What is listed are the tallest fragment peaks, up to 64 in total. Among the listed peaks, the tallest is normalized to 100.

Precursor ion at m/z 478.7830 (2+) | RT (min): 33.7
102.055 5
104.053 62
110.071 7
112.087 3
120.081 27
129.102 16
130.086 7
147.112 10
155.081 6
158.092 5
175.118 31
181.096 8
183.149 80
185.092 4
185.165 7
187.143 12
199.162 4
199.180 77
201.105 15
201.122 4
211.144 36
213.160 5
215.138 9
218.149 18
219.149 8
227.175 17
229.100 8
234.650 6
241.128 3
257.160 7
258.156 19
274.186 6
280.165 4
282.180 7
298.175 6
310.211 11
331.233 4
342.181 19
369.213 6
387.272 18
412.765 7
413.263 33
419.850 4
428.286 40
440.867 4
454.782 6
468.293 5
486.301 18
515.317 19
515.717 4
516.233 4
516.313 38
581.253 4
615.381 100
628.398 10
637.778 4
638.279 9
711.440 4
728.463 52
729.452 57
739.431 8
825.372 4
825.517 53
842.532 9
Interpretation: MPIVEIVR
Confidence: 99%
Lower-ranked matches: none found
Modifications: none
Cleavage: one end was not made by the enzyme
Residues the ladder does not order: none
Peak identities: y5 = 615.381 | internal PI-CO = 183.149 | imm. M = 104.053 | y7 = 825.517 | y6 = 728.463 | y4 = 516.313 | internal PI = 211.144 | y7^2+ = 413.263 | y1 = 175.118 | b3 = 342.181 | y3 = 387.272 | a2 = 201.105 | internal PIV = 310.211 | b2 = 229.100 | y2-NH3 = 257.160 | internal IV-CO = 185.165 | y2 = 274.186 | imm. E = 102.055 | y1-NH3 = 158.092 | internal IV = 213.160 | y6-NH3 = 711.440 | imm. R-NH3 = 112.087

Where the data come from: In terms of species, the sample is from Salmo salar. Sample details: material: blood serum. enzyme=trypsin. Note that the data were acquired on Q Exactive with HCD fragmentation.